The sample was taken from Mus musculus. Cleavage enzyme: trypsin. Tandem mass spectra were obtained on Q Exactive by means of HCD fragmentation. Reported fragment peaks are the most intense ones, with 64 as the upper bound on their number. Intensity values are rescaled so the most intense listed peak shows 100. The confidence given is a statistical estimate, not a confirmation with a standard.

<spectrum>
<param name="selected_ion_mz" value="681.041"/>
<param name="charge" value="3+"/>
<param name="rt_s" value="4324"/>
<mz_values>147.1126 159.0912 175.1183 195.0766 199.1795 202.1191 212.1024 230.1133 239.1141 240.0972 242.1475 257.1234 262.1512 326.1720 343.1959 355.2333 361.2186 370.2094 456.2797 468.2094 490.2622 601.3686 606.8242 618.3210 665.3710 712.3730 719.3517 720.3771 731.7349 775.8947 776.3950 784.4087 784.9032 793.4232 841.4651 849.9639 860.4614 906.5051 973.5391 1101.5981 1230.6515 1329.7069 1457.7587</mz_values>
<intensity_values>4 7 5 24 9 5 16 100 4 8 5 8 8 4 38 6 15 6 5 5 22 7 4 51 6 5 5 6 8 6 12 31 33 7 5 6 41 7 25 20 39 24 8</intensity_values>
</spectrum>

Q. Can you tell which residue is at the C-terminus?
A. Arginine, symbol R.

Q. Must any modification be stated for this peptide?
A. Yes. To report: a diglycine remnant of ubiquitin on K11.

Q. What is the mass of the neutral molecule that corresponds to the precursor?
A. By the relation M = (m/z − 1.00728) × 3, M is 2040.101 Da.

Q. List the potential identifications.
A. TQLIQQVEQLK(gg)QEVSR, 99%

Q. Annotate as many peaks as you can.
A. 230.1133 b2; 618.3210 y5; 860.4614 y6; 1230.6515 y9; 343.1959 b3; 784.9032 y12-NH3++; 784.4087 y12-H2O++; 973.5391 y7; 1329.7069 y10; 490.2622 y4; 1101.5981 y8; 212.1024 b2-H2O; 361.2186 y3; 1457.7587 y11; 262.1512 y2; 257.1234 internal QQ; 793.4232 y12++; 906.5051 y14++; 720.3771 y11-H2O++; 665.3710 y10++; 370.2094 internal IQQ; 355.2333 internal QLI; 849.9639 y13++; 202.1191 a2; 456.2797 b4; 175.1183 y1; 242.1475 internal QL; 606.8242 y9-H2O++; 326.1720 b3-NH3

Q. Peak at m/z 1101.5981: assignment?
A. m/z 1101.5981 is labelled y8, which refers to the last 8 residues (QLKQEVSR), charge 1+.

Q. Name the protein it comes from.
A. Transcription factor MafB (Mafb, P54841), residues 271 to 286.